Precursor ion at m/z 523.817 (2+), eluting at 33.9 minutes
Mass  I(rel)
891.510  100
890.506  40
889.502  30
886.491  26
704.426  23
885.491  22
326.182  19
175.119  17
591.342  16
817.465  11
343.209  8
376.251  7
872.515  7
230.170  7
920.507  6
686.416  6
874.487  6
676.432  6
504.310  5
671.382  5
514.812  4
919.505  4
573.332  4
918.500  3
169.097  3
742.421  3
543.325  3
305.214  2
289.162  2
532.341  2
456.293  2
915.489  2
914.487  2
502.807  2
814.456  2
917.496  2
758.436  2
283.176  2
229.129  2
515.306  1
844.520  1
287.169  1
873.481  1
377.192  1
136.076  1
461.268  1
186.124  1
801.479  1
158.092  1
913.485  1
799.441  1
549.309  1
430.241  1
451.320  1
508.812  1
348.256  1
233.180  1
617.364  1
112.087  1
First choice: (tmtpro)-AQSIPAR
Posterior probability: 99%
PTMs: a TMTpro tag on the N-terminus
Formula: C39[13C]7H80N12[15N]2O13
Monoisotopic mass: 1045.6205 Da
Taxon: Homo sapiens
Order not shown by the fragments: none
Annotated peaks: 175.119: y1, 343.209: y3, 456.293: y4, 543.325: y5, 671.382: y6, 376.251: b1, 504.310: b2, 591.342: b3, 704.426: b4, 801.479: b5, 872.515: b6, 158.092: y1-NH3, 229.129: y2-NH3, 326.182: y3-NH3, 573.332: b3-H2O, 686.416: b4-H2O, 348.256: a1, 676.432: a4, 844.520: a6, 514.812: precursor-H2O++, 515.306: precursor-NH3++, 112.087: immonium R-NH3, 305.214: intact tag

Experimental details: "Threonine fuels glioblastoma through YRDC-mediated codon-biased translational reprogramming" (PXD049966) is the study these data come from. Sample organism: Homo sapiens. Conditions of this sample: strain: GSC456; material: glioblastoma stem cells; health: glioblastoma; fraction: 04. Peptides were generated by digestion with trypsin. Spectra from Orbitrap Fusion Lumos, fragmentation method HCD.